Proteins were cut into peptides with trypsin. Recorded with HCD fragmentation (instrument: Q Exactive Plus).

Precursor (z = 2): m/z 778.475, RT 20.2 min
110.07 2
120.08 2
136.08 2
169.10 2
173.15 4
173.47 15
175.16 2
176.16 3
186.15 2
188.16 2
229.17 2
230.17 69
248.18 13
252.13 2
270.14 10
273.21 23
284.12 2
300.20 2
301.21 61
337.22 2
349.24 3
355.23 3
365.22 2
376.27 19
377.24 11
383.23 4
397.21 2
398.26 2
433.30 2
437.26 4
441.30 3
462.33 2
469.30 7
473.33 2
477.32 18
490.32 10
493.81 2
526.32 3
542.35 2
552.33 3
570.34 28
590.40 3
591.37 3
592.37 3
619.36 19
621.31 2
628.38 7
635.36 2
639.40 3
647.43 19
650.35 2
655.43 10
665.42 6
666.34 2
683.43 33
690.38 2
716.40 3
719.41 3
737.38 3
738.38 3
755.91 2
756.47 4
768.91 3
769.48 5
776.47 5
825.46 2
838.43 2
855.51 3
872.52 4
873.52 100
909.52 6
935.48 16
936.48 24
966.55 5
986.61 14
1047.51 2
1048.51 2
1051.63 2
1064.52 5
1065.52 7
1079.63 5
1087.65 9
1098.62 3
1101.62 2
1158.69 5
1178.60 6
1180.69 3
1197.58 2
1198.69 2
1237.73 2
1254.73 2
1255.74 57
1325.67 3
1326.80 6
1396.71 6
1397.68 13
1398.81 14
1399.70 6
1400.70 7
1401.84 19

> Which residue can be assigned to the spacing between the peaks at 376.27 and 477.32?
The spacing of 101.05 matches threonine (T), whose residue mass is 101.05.

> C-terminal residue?
K = lysine.

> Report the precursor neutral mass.
The neutral mass is 1554.935 Da, from (m/z − 1.00728) × 2.

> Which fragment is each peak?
[(169.10, "int PA"), (230.17, "intact tag"), (252.13, "int PAT-H2O"), (270.14, "int PAT"), (273.21, "a1"), (284.12, "int PEG"), (301.21, "b1"), (376.27, "y1"), (383.23, "int PATL"), (397.21, "int LPEG"), (398.26, "b2"), (437.26, "y6++"), (441.30, "a3"), (469.30, "b3"), (477.32, "y2"), (493.81, "y7++"), (542.35, "a4"), (552.33, "b4-H2O"), (570.34, "b4"), (590.40, "y3"), (619.36, "y10-H2O++"), (628.38, "y10++"), (647.43, "y4"), (655.43, "a5"), (665.42, "b5-H2O"), (683.43, "b5"), (776.47, "y5"), (855.51, "y6-H2O"), (873.52, "y6"), (909.52, "b7"), (966.55, "b8"), (986.61, "y7"), (1051.63, "a9"), (1079.63, "b9"), (1087.65, "y8"), (1158.69, "y9"), (1237.73, "y10-H2O"), (1255.74, "y10")]

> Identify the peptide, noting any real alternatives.
1. (tmt)-APATLPEGITK(tmt) (confidence 0.99)
Apparently also in the isolation window: (tmt)-FLEPTSC(cam)NK(tmt), 2+, precursor 777.43. Ions: b2 490.32, y3 650.35, y4 737.38, y5 838.43, y6 935.48, b7 1064.52